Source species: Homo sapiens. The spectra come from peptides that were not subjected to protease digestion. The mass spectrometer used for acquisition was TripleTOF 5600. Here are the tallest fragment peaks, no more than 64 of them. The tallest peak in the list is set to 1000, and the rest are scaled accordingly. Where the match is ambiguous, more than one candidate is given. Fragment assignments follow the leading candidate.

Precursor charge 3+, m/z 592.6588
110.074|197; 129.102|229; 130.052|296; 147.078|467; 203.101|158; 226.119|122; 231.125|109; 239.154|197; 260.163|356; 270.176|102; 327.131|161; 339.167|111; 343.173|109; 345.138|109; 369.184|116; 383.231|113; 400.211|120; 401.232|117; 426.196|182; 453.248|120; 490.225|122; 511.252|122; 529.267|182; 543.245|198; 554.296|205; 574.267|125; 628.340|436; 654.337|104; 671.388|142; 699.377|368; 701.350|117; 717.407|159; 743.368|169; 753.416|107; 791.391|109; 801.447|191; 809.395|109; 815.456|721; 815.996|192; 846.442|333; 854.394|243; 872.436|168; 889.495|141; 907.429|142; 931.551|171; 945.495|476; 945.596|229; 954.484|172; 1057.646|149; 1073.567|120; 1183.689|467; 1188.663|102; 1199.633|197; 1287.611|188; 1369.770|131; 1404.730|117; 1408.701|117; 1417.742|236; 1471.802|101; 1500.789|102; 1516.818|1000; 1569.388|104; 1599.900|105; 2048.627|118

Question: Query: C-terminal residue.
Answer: It is glutamine (Q).

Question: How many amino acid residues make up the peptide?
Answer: Residue count: 16.

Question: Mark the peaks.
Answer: 147.078: y1 +Q, 260.163: y2 +I, 529.267: b5, 628.340: b6 +V, 699.377: b7 +A, 846.442: b8 +F, 945.495: b9 +V, 1417.742: b13, 1516.818: b14 +V, 815.456: b15 2+ +I, 130.052: y1-NH3, 511.252: b5-H2O, 671.388: a7, 327.131: int(DQT-H2O), 345.138: int(DQT)

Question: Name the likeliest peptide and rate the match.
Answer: VEKGDVAFVKDQTVIQ (0.99)

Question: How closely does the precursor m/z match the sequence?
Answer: Theory gives m/z 592.6561; the error is then +4.5 ppm.

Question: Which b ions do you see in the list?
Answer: b5, b6, b7, b8, b9, b13, b14 and b15.